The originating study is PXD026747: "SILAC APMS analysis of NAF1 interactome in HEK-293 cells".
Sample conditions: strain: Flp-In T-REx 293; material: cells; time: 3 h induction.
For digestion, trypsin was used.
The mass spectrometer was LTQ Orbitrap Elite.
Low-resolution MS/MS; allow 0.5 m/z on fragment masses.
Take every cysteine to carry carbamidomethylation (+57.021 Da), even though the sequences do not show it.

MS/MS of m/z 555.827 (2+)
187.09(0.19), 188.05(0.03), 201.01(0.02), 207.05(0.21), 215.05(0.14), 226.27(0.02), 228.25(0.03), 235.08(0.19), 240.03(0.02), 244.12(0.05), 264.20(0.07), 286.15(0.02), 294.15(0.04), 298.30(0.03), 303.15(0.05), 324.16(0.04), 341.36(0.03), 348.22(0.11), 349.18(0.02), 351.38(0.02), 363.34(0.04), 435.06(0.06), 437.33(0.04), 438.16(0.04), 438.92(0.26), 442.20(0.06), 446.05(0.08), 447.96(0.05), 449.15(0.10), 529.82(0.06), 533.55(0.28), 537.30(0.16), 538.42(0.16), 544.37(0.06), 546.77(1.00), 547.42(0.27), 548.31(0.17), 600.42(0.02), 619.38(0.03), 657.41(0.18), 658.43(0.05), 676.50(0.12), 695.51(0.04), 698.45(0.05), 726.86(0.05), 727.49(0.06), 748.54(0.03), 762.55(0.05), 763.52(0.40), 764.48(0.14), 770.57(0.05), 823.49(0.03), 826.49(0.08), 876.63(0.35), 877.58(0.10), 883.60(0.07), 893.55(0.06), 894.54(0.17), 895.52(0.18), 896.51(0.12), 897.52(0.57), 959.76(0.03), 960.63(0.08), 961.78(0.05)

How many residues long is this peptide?
The peptide is 10 residues long.

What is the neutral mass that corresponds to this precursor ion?
1109.639 Da; that is (m/z − 1.00728) times 2.

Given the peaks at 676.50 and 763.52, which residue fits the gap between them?
The distance between the peaks is 87.02, which fits the residue mass of serine (S), 87.03.

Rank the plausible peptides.
SFLSQGQVLK[Label:2H(4)]
How sure: 99%

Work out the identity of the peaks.
264.20 y2, 363.34 y3, 676.50 y6, 763.52 y7, 876.63 y8, 438.92 y8++, 235.08 b2, 348.22 b3, 748.54 b7, 960.63 b9, 207.05 a2, 546.77 precursor-H2O++, 764.48 y7 iso1, 877.58 y8 iso1, 961.78 b9 iso1